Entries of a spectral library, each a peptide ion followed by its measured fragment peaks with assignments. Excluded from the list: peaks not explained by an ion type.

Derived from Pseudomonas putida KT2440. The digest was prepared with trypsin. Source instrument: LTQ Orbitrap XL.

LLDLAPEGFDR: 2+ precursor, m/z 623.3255
Mz 86.097 Int 100 "immonium L/I"
Mz 120.081 Int 29 "immonium F"
Mz 175.119 Int 23 "y1"
Mz 199.180 Int 43 "a2"
Mz 201.123 Int 3 "int LD-CO"
Mz 227.175 Int 13 "b2"
Mz 229.118 Int 6 "int LD"
Mz 300.154 Int 15 "int DLA"
Mz 342.203 Int 44 "b3"
Mz 413.239 Int 13 "int LDLA"
Mz 720.329 Int 84 "y6"
Mz 791.364 Int 27 "y7"
Mz 904.453 Int 10 "y8"
Mz 1019.476 Int 32 "y9"
Confidence: firm, 99%